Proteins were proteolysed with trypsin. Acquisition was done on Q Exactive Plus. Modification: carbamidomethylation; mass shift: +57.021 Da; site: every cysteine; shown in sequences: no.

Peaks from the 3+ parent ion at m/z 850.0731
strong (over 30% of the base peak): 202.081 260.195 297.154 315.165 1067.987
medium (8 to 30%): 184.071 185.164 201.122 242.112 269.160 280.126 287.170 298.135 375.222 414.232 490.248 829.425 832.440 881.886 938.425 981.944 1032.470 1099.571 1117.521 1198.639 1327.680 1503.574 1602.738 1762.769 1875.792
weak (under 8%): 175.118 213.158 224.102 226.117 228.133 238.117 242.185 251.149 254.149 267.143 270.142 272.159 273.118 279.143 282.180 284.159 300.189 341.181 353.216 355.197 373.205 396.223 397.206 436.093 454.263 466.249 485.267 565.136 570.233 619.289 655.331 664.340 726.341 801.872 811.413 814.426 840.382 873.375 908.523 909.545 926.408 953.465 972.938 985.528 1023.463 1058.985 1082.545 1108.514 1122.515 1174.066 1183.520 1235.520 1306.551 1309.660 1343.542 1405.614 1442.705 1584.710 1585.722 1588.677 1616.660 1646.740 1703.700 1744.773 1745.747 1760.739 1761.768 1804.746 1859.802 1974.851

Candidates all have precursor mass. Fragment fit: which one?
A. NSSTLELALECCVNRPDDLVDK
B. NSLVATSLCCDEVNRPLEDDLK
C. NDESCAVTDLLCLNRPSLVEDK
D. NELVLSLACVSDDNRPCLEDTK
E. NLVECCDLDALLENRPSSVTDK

Answer B: NSLVATSLCCDEVNRPLEDDLK. The matched b and y ions number 2 for A, 25 for B, 2 for C, 1 for D and 2 for E.

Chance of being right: 99%
Ion assignments: 315.165 -> b3; 260.195 -> y2; 1067.987 -> y18^2; 202.081 -> b2; 297.154 -> b3-H2O; 1032.470 -> y17^2; 1117.521 -> y19^2; 981.944 -> y16^2; 881.886 -> y14^2; 375.222 -> y3; 287.170 -> a3; 829.425 -> y7; 414.232 -> b4; 1762.769 -> y14; 938.425 -> y15^2; 298.135 -> b3-NH3; 1099.571 -> y9; 490.248 -> y4; 1327.680 -> y11; 1602.738 -> y13; 185.164 -> int LV-CO; 201.122 -> int SL; 1198.639 -> y10; 184.071 -> b2-H2O; 1058.985 -> y18-H2O^2; 619.289 -> y5; 242.185 -> y2-H2O; 1442.705 -> y12; 213.158 -> int LV; 436.093 -> int CCD; 1745.747 -> y14-NH3; 801.872 -> y13^2; 1108.514 -> y19-H2O^2; 985.528 -> y8; 282.180 -> int SLV-H2O; 1585.722 -> y13-NH3; 300.189 -> int SLV; 1174.066 -> y20^2; 664.340 -> y11^2; 397.206 -> b4-NH3; 811.413 -> y7-H2O; 1082.545 -> y9-NH3; 1023.463 -> y17-H2O^2; 873.375 -> y14-NH3^2; 1309.660 -> y11-H2O; 272.159 -> int VAT; 485.267 -> b5; 254.149 -> int VAT-H2O; 373.205 -> int ATSL; 396.223 -> b4-H2O; 565.136 -> int CCDE; 972.938 -> y16-H2O^2